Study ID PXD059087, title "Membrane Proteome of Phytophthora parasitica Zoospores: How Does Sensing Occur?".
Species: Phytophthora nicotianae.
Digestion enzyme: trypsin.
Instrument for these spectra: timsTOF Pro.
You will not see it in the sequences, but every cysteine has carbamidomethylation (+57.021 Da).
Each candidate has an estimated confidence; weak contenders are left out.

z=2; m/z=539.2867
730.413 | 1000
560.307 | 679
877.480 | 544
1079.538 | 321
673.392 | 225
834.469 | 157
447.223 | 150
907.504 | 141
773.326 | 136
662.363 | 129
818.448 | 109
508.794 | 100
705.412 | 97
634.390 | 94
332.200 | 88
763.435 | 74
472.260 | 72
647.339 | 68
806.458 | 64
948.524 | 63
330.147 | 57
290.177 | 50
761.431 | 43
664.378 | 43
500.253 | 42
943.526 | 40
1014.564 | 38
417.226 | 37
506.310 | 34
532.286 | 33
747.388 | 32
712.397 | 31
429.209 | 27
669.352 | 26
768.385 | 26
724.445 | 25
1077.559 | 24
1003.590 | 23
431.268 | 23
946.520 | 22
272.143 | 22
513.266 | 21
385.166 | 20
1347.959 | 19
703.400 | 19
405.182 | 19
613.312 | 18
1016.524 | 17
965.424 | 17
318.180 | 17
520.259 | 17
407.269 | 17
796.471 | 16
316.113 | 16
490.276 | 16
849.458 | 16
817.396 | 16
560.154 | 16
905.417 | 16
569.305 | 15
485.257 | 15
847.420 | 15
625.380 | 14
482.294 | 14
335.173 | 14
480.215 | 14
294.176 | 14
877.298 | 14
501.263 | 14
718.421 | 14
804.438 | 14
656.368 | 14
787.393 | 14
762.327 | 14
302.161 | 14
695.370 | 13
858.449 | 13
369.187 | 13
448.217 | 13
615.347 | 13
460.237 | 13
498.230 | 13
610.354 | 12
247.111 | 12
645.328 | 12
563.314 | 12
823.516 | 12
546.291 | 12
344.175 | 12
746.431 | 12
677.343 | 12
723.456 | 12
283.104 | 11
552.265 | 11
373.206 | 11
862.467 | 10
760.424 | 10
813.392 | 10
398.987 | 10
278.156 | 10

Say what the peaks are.
272.143 y5-NH3 2+, 330.147 b3-H2O, 405.182 b4, 429.209 y4-H2O, 431.268 internal FGIL, 447.223 y4, 500.253 b5-H2O, 560.307 y5, 656.368 y6-NH3, 673.392 y6, 712.397 y7-H2O, 730.413 y7, 877.480 y8, 948.524 y9, 1077.559 prec

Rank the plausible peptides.
* EAFGILDGQK: 0.99

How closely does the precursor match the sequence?
By calculation the m/z is 539.2824, which means an error of +8.0 ppm.

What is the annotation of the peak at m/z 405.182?
You are looking at b4 at m/z 405.182, which corresponds to the first 4 residues (EAFG), charge 1+.